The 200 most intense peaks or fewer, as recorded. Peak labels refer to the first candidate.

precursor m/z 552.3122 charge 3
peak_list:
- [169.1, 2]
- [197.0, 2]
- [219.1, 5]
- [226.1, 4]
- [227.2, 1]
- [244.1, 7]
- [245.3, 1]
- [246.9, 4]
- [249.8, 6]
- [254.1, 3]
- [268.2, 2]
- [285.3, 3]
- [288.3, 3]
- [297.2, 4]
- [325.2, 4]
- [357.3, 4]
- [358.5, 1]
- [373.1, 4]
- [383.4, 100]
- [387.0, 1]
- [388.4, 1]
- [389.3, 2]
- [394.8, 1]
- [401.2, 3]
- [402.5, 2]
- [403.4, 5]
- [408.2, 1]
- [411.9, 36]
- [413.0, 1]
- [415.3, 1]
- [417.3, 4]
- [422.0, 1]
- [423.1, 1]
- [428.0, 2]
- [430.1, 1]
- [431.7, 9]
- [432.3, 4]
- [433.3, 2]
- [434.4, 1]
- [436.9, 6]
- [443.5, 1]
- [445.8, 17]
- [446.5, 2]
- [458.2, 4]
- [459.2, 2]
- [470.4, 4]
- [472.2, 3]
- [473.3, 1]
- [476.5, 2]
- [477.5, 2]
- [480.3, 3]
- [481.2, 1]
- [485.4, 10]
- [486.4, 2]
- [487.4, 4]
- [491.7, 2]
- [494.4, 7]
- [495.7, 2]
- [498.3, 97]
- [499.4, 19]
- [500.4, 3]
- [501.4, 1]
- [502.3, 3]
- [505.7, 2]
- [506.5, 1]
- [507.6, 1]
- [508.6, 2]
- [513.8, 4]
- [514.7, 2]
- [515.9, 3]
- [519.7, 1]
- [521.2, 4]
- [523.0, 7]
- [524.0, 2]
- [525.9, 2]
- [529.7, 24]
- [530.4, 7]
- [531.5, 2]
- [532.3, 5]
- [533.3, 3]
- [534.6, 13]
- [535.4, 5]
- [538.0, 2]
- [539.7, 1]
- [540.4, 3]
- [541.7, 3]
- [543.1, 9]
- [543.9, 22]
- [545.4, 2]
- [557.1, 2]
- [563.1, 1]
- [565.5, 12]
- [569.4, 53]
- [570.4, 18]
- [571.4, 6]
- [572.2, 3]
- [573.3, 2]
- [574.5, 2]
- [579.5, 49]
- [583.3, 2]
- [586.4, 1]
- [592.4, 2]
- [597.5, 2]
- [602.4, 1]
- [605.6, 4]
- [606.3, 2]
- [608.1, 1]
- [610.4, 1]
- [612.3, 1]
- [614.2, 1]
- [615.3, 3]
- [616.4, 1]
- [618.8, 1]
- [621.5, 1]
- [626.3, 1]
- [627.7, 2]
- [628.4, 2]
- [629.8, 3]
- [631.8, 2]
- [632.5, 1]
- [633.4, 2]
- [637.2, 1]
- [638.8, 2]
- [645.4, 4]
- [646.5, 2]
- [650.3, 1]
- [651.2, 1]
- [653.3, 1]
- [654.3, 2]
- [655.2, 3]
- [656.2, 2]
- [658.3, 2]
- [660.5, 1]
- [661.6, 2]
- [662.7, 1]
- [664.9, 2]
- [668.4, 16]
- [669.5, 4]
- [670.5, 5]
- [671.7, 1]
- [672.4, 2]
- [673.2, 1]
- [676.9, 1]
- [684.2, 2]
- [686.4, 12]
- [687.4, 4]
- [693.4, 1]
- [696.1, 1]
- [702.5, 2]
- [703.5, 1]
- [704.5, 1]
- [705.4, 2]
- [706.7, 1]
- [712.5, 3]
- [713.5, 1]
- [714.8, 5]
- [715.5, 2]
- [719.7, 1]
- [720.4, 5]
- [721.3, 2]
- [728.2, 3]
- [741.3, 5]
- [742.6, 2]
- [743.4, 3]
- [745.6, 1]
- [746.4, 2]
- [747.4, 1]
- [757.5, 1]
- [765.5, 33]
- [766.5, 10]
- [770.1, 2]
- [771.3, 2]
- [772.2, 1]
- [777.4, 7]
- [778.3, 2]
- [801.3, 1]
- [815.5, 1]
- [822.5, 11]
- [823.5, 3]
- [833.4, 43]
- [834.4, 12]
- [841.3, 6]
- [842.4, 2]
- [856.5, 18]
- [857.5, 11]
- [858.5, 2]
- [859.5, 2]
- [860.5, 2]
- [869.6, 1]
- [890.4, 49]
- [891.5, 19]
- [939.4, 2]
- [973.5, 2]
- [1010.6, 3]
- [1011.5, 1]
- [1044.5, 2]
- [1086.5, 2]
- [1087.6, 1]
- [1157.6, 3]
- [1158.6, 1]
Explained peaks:
- y2, 288.3
- y3, 401.2
- y4, 498.3
- y5, 569.4
- y6, 668.4
- y7, 765.5
- y7^2, 383.4
- y8, 822.5
- y8^2, 411.9
- b5, 615.3
- b6, 686.4
- b7, 833.4
- b8, 890.4
- b8^2, 445.8
- b10, 1086.5
- b10^2, 543.9
- b11, 1157.6
- b11^2, 579.5
- y9^2 or b9-H2O^2, 485.4
- y4 13C, 499.4
- y5 13C, 570.4
- b5 13C, 616.4
- y6 13C, 669.5
- b6 13C, 687.4
- y7 13C, 766.5
- y8 13C, 823.5
- b7 13C, 834.4
- b8 13C, 891.5
- b10 13C, 1087.6
- b11 13C, 1158.6
Best candidate: ISREEAFGPVAPLLR [confident]
Chemical formula: C75H123N21O21
Precursor error: -3.3 ppm
Explained intensity: 58%
Cleavages seen: 9 of 14
Organism: Pisum sativum

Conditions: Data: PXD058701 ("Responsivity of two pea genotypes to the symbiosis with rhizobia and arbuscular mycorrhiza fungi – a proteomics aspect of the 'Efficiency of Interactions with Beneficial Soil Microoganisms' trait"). This one is from Lathyrus oleraceus. Experimental condition: strain: k-3358 (low responsive); material: root; treatment: non-inoculated control; time: 4 weeks growth; medium: non-sterile soil. enzyme=trypsin. The peptide ions were fragmented by CID; the mass spectrometer was LTQ Orbitrap. MS2 resolution: low (0.5 m/z tolerance).